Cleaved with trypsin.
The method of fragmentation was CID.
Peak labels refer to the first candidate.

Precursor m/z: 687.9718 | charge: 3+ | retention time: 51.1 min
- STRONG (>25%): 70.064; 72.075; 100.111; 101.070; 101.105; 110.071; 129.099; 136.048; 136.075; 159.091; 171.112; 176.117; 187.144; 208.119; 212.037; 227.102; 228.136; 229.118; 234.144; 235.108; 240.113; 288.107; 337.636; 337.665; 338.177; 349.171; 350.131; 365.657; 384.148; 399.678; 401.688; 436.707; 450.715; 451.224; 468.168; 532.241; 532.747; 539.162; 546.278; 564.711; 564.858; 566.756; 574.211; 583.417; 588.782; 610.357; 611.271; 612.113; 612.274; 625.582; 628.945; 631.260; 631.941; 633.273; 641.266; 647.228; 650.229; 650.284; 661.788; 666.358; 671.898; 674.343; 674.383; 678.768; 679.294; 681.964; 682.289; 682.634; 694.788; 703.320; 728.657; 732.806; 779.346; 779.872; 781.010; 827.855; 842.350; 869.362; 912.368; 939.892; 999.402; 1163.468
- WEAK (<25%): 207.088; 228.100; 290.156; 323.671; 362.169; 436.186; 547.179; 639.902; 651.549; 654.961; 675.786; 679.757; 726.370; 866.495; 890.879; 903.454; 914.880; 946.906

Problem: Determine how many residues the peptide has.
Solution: A total of 17 residues.

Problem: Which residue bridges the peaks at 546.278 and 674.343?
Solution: Gap of 128.065 observed, consistent with residue mass 128.059 for glutamine (Q).

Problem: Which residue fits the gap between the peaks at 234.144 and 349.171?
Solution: The interval measures 115.027 and matches aspartate (D), residue mass 115.027.

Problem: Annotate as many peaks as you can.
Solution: [(234.144, "y2 +SK"), (349.171, "y3 +D"), (611.271, "y5 +FD"), (912.368, "y7 +DW"), (999.402, "y8 +S"), (694.788, "y11^2+ +PEY"), (171.112, "b2 +VA"), (546.278, "b5 +HTH"), (674.343, "b6 +Q"), (337.665, "b6^2+"), (450.715, "b8^2+ +PE"), (532.241, "b9^2+ +Y"), (633.273, "b11^2+ +SD"), (914.880, "b15^2+"), (779.346, "y6-H2O"), (869.362, "y14-NH3^2+"), (290.156, "b3-H2O"), (566.756, "b10-H2O^2+"), (681.964, "precursor-H2O^3+"), (682.289, "precursor-NH3^3+"), (70.064, "Imm-P"), (101.070, "Imm-Q"), (110.071, "Imm-H"), (136.075, "Imm-Y"), (159.091, "Imm-W"), (532.747, "b9^2+ M+1")]

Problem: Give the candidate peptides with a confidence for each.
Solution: VAHTHQPEYSDWFDDSK
Posterior probability: 99%

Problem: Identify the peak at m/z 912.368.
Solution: The peak at m/z 912.368 is y7: the last 7 residues (DWFDDSK), charge 1+.

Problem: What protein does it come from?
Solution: Dipeptide/oligopeptide/nickel ABC transporter periplasmic substrate-binding protein (C439_05115, M0J317), residues 558 to 574; the same sequence is also encoded elsewhere (other genes: 1).

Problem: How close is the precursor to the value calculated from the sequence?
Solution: That is an error of +3.5 ppm, since the calculated m/z is 687.9694.